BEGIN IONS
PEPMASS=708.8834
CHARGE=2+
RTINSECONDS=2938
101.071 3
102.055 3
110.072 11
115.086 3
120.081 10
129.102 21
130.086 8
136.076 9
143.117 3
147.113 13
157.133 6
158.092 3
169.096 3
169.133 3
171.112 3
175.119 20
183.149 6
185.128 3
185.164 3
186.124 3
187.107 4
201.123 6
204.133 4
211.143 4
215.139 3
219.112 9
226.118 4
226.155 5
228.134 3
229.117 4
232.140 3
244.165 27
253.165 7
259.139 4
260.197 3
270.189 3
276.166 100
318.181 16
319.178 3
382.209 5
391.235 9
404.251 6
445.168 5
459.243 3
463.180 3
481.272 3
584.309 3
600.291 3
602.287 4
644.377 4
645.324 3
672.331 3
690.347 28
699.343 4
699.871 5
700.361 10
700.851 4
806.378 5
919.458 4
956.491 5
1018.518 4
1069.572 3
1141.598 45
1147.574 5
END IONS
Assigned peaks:
Imm-E 102.055
Imm-F 120.081
int. LG-CO 143.117
y1-NH3 158.092
int. LG 171.112
y1 175.119
int. EV-CO 201.123
int. EV 229.117
b2-NH3 253.165
y2-NH3 259.139
b2 270.189
y2 276.166
int. LGF 318.181
b3-NH3 382.209
b4-NH3 481.272
y6 602.287
parent-H2O^2 699.871
parent-NH3^2 700.361
y8 806.378
y9 919.458
b11 1141.598
y11 1147.574
Candidates, best first:
1. IREVLGFGGPDTR (confidence 0.99)
Modified residues: none
Formula: C62H101N19O19
Monoisotopic mass: 1415.7521 Da
Precursor mass error: +0.1 ppm
Explained intensity: 51%
Bond coverage: 6 of 12
Taxon: Mus musculus
Precursor neutral mass: 1415.752 Da
Order not fixed by the main ion series: I1-R2, E3-V4, G6-F7, G8-D11

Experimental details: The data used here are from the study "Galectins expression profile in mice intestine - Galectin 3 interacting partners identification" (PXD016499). The sample was obtained from Mus musculus. The sample: strain: C57BL/6; material: jejunum enterocytes. The sample was digested using trypsin. Frag. method: HCD.